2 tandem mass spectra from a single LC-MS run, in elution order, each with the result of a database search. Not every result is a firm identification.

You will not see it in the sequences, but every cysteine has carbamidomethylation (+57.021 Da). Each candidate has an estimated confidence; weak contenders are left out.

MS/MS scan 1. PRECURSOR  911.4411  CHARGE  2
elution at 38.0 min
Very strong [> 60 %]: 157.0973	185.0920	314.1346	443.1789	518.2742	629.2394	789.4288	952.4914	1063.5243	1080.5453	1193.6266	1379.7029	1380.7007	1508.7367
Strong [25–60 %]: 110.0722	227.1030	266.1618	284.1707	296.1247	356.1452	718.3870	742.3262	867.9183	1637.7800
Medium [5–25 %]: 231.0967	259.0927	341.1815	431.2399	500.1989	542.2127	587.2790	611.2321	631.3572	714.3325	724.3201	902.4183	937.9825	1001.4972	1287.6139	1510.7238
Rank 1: SPEEGEIQYASLSFHK
Confidence in the match: secure
From protein: Sialic acid-binding Ig-like lectin 12 (SIGLEC12, Q96PQ1)
Annotated peaks: y2 (284.1707) | y3 (431.2399) | y4 (518.2742) | y5 (631.3572) | y6 (718.3870) | y7 (789.4288) | y8 (952.4914) | y9 (1080.5453) | y10 (1193.6266) | y12 (1379.7029) | y13 (1508.7367) | y14 (1637.7800) | y15^2 (867.9183) | b2 (185.0920) | b3 (314.1346) | b4 (443.1789) | b5 (500.1989) | b6 (629.2394) | b7 (742.3262) | y2-H2O (266.1618) | y9-NH3 (1063.5243) | b3-H2O (296.1247) | b6-H2O (611.2321) | b7-H2O (724.3201) | a2 (157.0973) | a7 (714.3325) | int. PE (227.1030) | int. EE-CO (231.0967) | int. EE (259.0927) | int. PEE (356.1452) | int. PEEGE (542.2127) | immonium H (110.0722) | y12 M+1 (1380.7007)

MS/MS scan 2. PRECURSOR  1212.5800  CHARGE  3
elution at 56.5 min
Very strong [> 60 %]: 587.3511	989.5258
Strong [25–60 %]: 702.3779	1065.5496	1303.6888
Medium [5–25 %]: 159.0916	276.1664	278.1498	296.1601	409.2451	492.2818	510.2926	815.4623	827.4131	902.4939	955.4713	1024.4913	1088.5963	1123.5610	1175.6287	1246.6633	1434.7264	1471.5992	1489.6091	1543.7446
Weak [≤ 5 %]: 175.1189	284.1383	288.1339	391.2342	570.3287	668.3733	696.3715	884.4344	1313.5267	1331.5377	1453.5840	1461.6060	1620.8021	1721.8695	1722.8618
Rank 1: LTCSVPW(ox)ACEQGTPPTITWMGASVSSLDPTITR
Confidence in the match: favoured
Alternative assignments: LTCSVP(ox)WACEQGTPPTITWMGASVSSLDPTITR, outside chance
Same sequence; the site is what is uncertain.
From protein: Sialic acid-binding Ig-like lectin 12 (SIGLEC12, Q96PQ1)
Annotated peaks, assuming the first: y1 (175.1189) | y2 (276.1664) | y5 (587.3511) | y6 (702.3779) | y7 (815.4623) | y8 (902.4939) | y9 (989.5258) | y10 (1088.5963) | y11 (1175.6287) | y12 (1246.6633) | y13 (1303.6888) | y14 (1434.7264) | y15 (1620.8021) | y20^2 (1065.5496) | y5-NH3 (570.3287) | b11-NH3 (1331.5377) | b13-NH3 (1489.6091) | int. TPP-H2O (278.1498) | int. TW (288.1339) | int. TPP (296.1601) | int. PPTI (409.2451) | int. PPTIT (510.2926) | int. PPTITW (696.3715) | immonium W (159.0916)

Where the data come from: This sample is of Homo sapiens origin. Method used for fragmentation: HCD.